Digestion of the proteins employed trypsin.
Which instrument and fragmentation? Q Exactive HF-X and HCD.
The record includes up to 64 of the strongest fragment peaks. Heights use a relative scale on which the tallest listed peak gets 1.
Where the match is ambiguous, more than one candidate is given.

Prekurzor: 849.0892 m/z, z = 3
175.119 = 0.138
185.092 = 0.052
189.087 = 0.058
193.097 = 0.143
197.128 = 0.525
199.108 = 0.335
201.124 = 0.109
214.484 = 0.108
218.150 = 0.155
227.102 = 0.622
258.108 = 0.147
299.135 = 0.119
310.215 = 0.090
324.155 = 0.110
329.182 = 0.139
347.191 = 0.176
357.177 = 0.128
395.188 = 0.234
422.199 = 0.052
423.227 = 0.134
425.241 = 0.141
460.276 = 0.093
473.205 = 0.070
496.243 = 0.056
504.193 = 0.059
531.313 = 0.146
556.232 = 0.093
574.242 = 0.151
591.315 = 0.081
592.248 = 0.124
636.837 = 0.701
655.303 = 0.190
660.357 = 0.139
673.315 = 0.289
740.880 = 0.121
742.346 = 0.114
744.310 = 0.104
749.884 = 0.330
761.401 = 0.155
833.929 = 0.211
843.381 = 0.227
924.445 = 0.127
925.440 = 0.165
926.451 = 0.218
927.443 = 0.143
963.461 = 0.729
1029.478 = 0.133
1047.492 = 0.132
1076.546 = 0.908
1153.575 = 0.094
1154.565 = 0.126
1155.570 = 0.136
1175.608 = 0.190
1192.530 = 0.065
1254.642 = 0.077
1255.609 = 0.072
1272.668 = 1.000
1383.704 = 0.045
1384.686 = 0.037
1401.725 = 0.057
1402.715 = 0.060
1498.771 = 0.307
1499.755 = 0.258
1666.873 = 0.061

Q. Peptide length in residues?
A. 25 residues in total.

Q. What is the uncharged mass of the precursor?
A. 2544.246 Da, calculated as (m/z − 1.00728) × 3.

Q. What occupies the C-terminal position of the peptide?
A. K, that is, lysine.

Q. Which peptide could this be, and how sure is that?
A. SSTSQTVSTPAPEPVIDSTEAIEAK (confidence 0.99)

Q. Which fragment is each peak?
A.
* 218.150 = y(2)
* 347.191 = y(3)
* 460.276 = y(4)
* 531.313 = y(5)
* 660.357 = y(6)
* 761.401 = y(7)
* 963.461 = y(9)
* 1076.546 = y(10)
* 1175.608 = y(11)
* 1272.668 = y(12)
* 636.837 = y(12)^2+
* 1498.771 = y(14)
* 749.884 = y(14)^2+
* 833.929 = y(16)^2+
* 1047.492 = b(11)
* 201.124 = y(2)-NH3
* 329.182 = y(3)-H2O
* 1383.704 = y(13)-H2O
* 1384.686 = y(13)-NH3
* 740.880 = y(14)-H2O^2+
* 258.108 = b(3)-H2O
* 574.242 = b(6)-H2O
* 673.315 = b(7)-H2O
* 1029.478 = b(11)-H2O
* 189.087 = internal ST
* 197.128 = internal PV
* 199.108 = internal TP
* 227.102 = internal PE
* 310.215 = internal PVI
* 324.155 = internal PEP
* 357.177 = internal STPA
* 425.241 = internal PVID
* 591.315 = internal PAPEPV

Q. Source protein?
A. Nucleoprotein TPR (Tpr, F6ZDS4), residues 719 to 743.

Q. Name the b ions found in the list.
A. b11.